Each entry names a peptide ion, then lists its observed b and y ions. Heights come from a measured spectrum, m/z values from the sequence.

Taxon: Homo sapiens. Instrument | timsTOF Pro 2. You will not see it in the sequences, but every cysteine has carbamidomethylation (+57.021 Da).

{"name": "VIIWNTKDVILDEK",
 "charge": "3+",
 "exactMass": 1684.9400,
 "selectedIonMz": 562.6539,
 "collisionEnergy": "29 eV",
 "peak_mz": [1360.711, 1174.631, 1060.589, 970.536, 959.541, 831.446, 737.401, 716.419, 680.859, 617.350, 587.819, 504.266, 485.771, 480.274, 391.182, 276.155],
 "I": [12, 11, 54, 26, 52, 11, 68, 11, 53, 40, 100, 51, 55, 27, 74, 25],
 "ann": ["y11+", "y10+", "y9+", "b8+", "y8+", "y7+", "y12++", "y6+", "y11++", "y5+", "y10++", "y4+", "b8++", "y8++", "y3+", "y2+"]}

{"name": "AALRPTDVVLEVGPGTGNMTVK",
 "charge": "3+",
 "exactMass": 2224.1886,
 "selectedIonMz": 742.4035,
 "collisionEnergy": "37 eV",
 "peak_mz": [1321.747, 1264.726, 1189.588, 1165.658, 1060.546, 1036.615, 961.477, 923.531, 904.456, 824.462, 808.422, 807.403, 750.381, 725.394, 649.334, 592.312, 583.332, 530.776, 518.811, 481.242, 478.269, 462.269, 452.731, 412.735, 412.267, 347.229],
 "I": [18, 30, 31, 72, 54, 54, 55, 93, 49, 30, 96, 31, 38, 45, 28, 35, 57, 14, 38, 80, 14, 72, 80, 58, 34, 100],
 "ann": ["b13+", "b12+", "y12+", "b11+", "y11+", "b10+", "y10+", "b9+", "y9+", "b8+", "y16++", "y8+", "y7+", "b7+", "y6+", "y5+", "b11++", "y11++", "b10++", "y10++", "y4+", "b9++", "y9++", "b8++", "b4+", "y3+"]}

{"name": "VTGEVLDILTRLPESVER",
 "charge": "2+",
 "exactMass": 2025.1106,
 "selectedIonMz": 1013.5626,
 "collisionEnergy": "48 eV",
 "peak_mz": [1536.863, 1312.758, 940.535, 829.441, 716.357, 714.367, 490.262, 486.256, 387.187],
 "I": [13, 29, 14, 28, 100, 30, 62, 32, 41],
 "ann": ["b14+", "y11+", "b9+", "y7+", "y6+", "b7+", "y4+", "b5+", "b4+"]}

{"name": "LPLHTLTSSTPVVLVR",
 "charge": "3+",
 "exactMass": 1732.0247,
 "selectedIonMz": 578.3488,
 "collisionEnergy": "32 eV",
 "peak_mz": [1051.578, 950.531, 870.541, 783.509, 682.461, 675.419, 585.408, 562.335, 486.340, 461.287, 388.737, 387.271, 341.734, 274.187],
 "I": [38, 49, 8, 22, 100, 37, 20, 8, 62, 44, 18, 42, 52, 9],
 "ann": ["b10+", "b9+", "y8+", "y7+", "y6+", "b6+", "y5+", "b5+", "y4+", "b4+", "b7++", "y3+", "y6++", "y2+"]}

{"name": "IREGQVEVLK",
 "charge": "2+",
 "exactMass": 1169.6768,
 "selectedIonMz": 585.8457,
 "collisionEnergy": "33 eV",
 "peak_mz": [1024.579, 911.495, 901.499, 812.426, 683.383, 584.315, 488.308, 456.257, 359.265, 260.197],
 "I": [15, 36, 15, 100, 34, 21, 10, 14, 9, 19],
 "ann": ["b9+", "b8+", "y8+", "b7+", "b6+", "b5+", "y4+", "b4+", "y3+", "y2+"]}

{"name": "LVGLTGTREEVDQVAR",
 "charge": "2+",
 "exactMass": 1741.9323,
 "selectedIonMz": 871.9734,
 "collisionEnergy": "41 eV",
 "peak_mz": [1270.664, 1155.637, 1056.568, 945.464, 541.334, 473.283],
 "I": [30, 30, 58, 100, 16, 68],
 "ann": ["b12+", "b11+", "b10+", "y8+", "b6+", "y4+"]}

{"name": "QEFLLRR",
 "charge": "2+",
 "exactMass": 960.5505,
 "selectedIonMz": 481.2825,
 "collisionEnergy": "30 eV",
 "peak_mz": [833.499, 787.446, 704.457, 557.388, 518.261, 444.304, 405.177, 258.108],
 "I": [66, 25, 12, 39, 28, 100, 12, 80],
 "ann": ["y6+", "b6+", "y5+", "y4+", "b4+", "y3+", "b3+", "b2+"]}

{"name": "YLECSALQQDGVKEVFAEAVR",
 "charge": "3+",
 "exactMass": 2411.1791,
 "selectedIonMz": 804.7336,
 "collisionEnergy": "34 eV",
 "peak_mz": [1265.547, 1204.668, 1125.065, 1070.007, 1068.523, 1048.579, 1004.002, 923.987, 920.484, 880.471, 860.914, 844.952, 811.380, 791.441, 788.410, 746.859, 724.381, 724.297, 692.373, 660.351, 602.838, 566.228, 545.304, 524.793, 474.267, 406.197, 277.155],
 "I": [40, 23, 47, 47, 100, 8, 59, 73, 28, 38, 10, 26, 27, 27, 28, 28, 10, 8, 56, 30, 60, 20, 19, 38, 38, 50, 66],
 "ann": ["b11+", "y11+", "y20++", "b19++", "y19++", "y9+", "y18++", "y17++", "y8+", "y16++", "b15++", "y15++", "b14++", "y7+", "y14++", "b13++", "y13++", "b6+", "y6+", "y12++", "y11++", "b4+", "y5+", "y9++", "y4+", "b3+", "b2+"]}

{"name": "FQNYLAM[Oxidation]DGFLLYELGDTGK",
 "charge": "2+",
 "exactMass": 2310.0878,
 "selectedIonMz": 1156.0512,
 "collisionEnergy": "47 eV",
 "peak_mz": [1645.778, 1429.682, 1316.598, 1056.446, 995.504, 882.420, 590.314, 553.241, 477.230, 390.177, 305.182],
 "I": [28, 51, 11, 13, 15, 49, 100, 27, 27, 25, 37],
 "ann": ["y15+", "b12+", "b11+", "b9+", "y9+", "y8+", "y6+", "b4+", "y5+", "b3+", "y3+"]}

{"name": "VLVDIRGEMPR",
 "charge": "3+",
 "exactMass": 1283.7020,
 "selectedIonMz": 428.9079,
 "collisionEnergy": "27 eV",
 "peak_mz": [593.324, 589.276, 536.782, 487.248, 429.734, 403.212, 373.192, 272.172],
 "I": [45, 35, 38, 13, 100, 41, 58, 41],
 "ann": ["y10++", "y5+", "y9++", "y8++", "y7++", "y3+", "y6++", "y2+"]}

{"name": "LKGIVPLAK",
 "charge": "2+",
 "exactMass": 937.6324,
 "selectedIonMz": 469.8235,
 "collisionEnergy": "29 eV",
 "peak_mz": [825.556, 697.461, 640.439, 608.413, 527.355, 428.287, 331.234, 299.208, 242.186],
 "I": [10, 62, 27, 5, 19, 100, 12, 23, 6],
 "ann": ["y8+", "y7+", "y6+", "b6+", "y5+", "y4+", "y3+", "b3+", "b2+"]}

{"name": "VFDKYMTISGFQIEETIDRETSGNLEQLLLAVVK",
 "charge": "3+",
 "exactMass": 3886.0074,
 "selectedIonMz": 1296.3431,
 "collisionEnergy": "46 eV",
 "peak_mz": [1502.716, 1445.264, 1438.195, 1401.748, 1299.703, 1296.120, 1289.623, 1202.080, 1142.555, 1012.640, 943.023, 885.510, 885.417, 529.371, 490.266],
 "I": [50, 22, 27, 28, 69, 11, 57, 100, 11, 11, 40, 39, 44, 12, 52],
 "ann": ["b26++", "y26++", "b25++", "y25++", "y23++", "b22++", "b11+", "b20++", "b10+", "y9+", "y17++", "y16++", "b7+", "y5+", "b4+"]}

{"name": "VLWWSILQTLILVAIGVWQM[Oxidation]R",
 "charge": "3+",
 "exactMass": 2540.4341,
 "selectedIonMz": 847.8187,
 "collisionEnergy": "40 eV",
 "peak_mz": [1353.793, 1301.740, 1240.709, 1188.656, 1127.625, 1075.572, 1026.577, 976.503, 905.466, 898.519, 792.382, 735.361, 672.350, 636.292, 585.318, 450.213, 399.239, 368.184, 322.154, 213.160],
 "I": [11, 23, 17, 74, 34, 84, 29, 82, 11, 17, 60, 93, 12, 41, 58, 100, 61, 40, 58, 12],
 "ann": ["b11+", "y11+", "b10+", "y10+", "b9+", "y9+", "b8+", "y8+", "y7+", "b7+", "y6+", "y5+", "b5+", "y4+", "b4+", "y3+", "b3+", "y5++", "y2+", "b2+"]}